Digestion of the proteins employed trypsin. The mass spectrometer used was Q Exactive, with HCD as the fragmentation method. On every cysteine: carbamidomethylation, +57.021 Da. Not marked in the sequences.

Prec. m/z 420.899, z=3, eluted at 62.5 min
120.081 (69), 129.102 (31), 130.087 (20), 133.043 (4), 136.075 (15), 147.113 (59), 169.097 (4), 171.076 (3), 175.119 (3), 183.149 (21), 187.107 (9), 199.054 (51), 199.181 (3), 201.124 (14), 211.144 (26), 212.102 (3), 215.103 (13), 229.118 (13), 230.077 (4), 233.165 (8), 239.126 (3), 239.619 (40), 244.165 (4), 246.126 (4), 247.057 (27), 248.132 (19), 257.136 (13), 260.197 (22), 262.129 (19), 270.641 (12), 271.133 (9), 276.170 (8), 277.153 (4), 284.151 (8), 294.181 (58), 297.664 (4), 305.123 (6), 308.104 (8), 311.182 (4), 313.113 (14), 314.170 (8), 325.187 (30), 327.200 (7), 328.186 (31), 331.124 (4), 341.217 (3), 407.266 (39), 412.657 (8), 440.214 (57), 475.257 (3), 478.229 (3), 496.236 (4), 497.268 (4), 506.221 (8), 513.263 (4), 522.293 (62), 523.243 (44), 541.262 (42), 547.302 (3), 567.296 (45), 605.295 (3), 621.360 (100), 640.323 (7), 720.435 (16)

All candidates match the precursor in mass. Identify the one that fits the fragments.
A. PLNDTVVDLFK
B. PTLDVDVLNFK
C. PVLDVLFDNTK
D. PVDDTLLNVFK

Final answer: A, PLNDTVVDLFK. Matched b and y ions by option: 11 for A, 3 for B, 1 for C and 2 for D.

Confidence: 99%
Interpreted peaks:
* 120.081 = imm. F
* 129.102 = y1-H2O
* 130.087 = y1-NH3
* 147.113 = y1
* 183.149 = a2
* 187.107 = internal-VD-CO
* 201.124 = internal-TV
* 211.144 = b2
* 215.103 = internal-VD
* 229.118 = internal-DL
* 230.077 = internal-ND
* 276.170 = y2-H2O
* 277.153 = y2-NH3
* 294.181 = y2
* 311.182 = y5(2+)
* 313.113 = internal-NDT-H2O
* 314.170 = internal-VVD
* 325.187 = b3
* 328.186 = internal-VDL
* 331.124 = internal-NDT
* 407.266 = y3
* 440.214 = b4
* 475.257 = internal-VDLF
* 513.263 = a5
* 522.293 = y4
* 541.262 = b5
* 621.360 = y5
* 720.435 = y6